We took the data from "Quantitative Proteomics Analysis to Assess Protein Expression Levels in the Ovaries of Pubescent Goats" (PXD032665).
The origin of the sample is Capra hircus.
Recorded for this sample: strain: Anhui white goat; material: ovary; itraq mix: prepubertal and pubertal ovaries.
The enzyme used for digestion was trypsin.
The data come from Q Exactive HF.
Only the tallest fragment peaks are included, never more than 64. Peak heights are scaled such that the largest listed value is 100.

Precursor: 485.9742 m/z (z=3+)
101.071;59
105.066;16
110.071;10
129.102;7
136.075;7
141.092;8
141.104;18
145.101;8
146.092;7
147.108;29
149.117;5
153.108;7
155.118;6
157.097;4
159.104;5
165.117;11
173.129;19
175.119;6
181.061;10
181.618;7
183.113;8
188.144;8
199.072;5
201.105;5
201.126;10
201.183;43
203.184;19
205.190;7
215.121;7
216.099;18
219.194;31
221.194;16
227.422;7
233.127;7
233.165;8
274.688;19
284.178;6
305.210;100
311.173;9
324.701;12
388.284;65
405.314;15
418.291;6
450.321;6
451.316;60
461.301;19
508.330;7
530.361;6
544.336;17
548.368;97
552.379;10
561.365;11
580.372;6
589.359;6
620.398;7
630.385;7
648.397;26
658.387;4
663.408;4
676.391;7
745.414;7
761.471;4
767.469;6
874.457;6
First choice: LSQK[+304.2054]FPK[+304.2054]
How sure: probable
Lower-ranked matches: none
Modifications: an iTRAQ 8-plex tag on K4 and an iTRAQ 8-plex tag on K7; Chemical formula: C54[13C]14H114N16[15N]2O16; Calculated mass: 1454.9071 Da; Bonds covered: 2 of 6; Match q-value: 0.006; Measured neutral mass: 1454.901 Da; Order not fixed by the main ion series: L1-F5
Peak identities: 101.071 -> imm(Q) | 173.129 -> a2 | 183.113 -> b2-H2O | 274.688 -> y2++ | 305.210 -> whole tag | 311.173 -> b3-H2O | 451.316 -> y1 | 530.361 -> y2-H2O | 548.368 -> y2 | 630.385 -> int SQK[+304.2054]-H2O | 648.397 -> int SQK[+304.2054] | 663.408 -> y6-NH3++